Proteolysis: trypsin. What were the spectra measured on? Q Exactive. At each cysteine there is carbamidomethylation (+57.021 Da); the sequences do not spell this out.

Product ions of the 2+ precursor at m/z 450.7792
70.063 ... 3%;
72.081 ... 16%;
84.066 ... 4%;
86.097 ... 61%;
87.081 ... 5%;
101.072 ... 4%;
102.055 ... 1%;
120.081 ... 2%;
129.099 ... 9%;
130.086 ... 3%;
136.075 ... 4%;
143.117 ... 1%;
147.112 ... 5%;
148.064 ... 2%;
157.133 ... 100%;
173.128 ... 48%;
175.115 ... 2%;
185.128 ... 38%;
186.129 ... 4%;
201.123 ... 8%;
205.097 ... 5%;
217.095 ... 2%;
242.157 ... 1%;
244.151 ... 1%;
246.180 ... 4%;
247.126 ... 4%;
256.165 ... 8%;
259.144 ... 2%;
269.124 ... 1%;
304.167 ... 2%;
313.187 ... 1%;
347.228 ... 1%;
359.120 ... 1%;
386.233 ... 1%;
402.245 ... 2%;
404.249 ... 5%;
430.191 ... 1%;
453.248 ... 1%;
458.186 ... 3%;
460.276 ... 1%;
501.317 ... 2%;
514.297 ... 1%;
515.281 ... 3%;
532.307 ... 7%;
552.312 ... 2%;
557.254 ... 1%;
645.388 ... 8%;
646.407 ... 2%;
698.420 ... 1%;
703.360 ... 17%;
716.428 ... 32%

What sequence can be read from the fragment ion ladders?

Precursor at m/z 450.7792 and 2+, hence neutral mass 899.544 Da.

y ladder from the C-terminus, baseline water + proton = 19.018:
y1 147.112: +128.094 = K
y2 246.180: +99.068 = V
y3 347.228: +101.048 = T
y4 404.249: +57.021 = G
y5 532.307: +128.058 = Q
y6 645.388: +113.081 = L/I
y7 716.428: +71.040 = A
How far from the last y ion to MH+? 184.12 = a mass that would fit A + L/I

Take a proton (1.007) as the start and read the b series from the N-terminus:
b2 185.128: +184.121 = a mass that would fit A + L/I
b3 256.165: +71.037 = A

Combined: <184.121>ALQGTVK. These steps give only the mass of each gap. Read L as L or I.

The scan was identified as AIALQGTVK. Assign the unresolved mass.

AI weighs 184.121, for the gap of 184.121.
Whole peptide: calculated 899.544 Da, measured 899.544.

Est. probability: 99%
Peaks accounted for: Imm-V = 72.081, Imm-L/I = 86.097, Imm-Q = 101.072, y(1)-NH3 = 130.086, y(1) = 147.112, a(2) = 157.133, int TV-CO = 173.128, b(2) = 185.128, b(2) isotope = 186.129, int TV = 201.123, y(2) = 246.180, b(3) = 256.165, int ALQ = 313.187, y(3) = 347.228, y(4) = 404.249, y(5)-H2O = 514.297, y(5)-NH3 = 515.281, y(5) = 532.307, y(6) = 645.388, y(7)-H2O = 698.420, y(7) = 716.428